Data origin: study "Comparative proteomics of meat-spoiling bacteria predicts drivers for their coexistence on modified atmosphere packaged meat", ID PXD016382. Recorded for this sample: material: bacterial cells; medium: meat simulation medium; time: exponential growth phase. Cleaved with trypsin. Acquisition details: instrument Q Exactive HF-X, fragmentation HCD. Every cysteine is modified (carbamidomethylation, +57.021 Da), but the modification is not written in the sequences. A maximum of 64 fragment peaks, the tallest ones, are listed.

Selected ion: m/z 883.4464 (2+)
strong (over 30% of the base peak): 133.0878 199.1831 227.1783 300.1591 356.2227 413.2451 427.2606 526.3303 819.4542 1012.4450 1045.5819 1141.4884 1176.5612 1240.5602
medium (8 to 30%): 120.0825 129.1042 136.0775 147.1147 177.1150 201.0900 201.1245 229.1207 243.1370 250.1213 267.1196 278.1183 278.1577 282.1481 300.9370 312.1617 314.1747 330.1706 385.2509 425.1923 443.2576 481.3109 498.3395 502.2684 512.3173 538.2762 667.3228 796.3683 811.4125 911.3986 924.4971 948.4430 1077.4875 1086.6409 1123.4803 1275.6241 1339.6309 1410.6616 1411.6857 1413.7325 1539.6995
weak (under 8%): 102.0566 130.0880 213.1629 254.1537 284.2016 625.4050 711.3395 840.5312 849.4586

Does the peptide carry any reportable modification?
Yes (oxidation on M13).

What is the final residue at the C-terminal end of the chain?
Lysine, symbol K.

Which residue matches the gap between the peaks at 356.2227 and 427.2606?
A gap of 71.0379 fits alanine (A), residue mass 71.0371.

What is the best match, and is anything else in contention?
1) LIEAVVETDEELM(+15.99)MK (90%)
2) LIEAVVETDEELMM(+15.99)K (5%)
Localization is not certain.

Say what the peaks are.
immonium E = 102.0566, y1-H2O = 129.1042, y1-NH3 = 130.0880, y1 = 147.1147, a2 = 199.1831, int. EA = 201.0900, int. VE-CO = 201.1245, b2 = 227.1783, int. VE = 229.1207, int. IE = 243.1370, y2 = 278.1577, int. EAV-H2O = 282.1481, int. EAV = 300.1591, int. VET-H2O = 312.1617, int. IEA = 314.1747, int. VET = 330.1706, b3 = 356.2227, int. IEAV = 413.2451, y3 = 425.1923, b4 = 427.2606, b5 = 526.3303, y4 = 538.2762, b6 = 625.4050, y5 = 667.3228, y6 = 796.3683, y7 = 911.3986, y8-CH4SO = 948.4430, y8 = 1012.4450, y9-CH4SO = 1077.4875, y9-H2O = 1123.4803, y9 = 1141.4884, y10-CH4SO = 1176.5612, y10 = 1240.5602, y11-CH4SO = 1275.6241, y11 = 1339.6309, y12 = 1410.6616, y13 = 1539.6995

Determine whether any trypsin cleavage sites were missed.
Zero.

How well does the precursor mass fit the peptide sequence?
The m/z should be 883.4335 in theory, so the error is +14.5 ppm.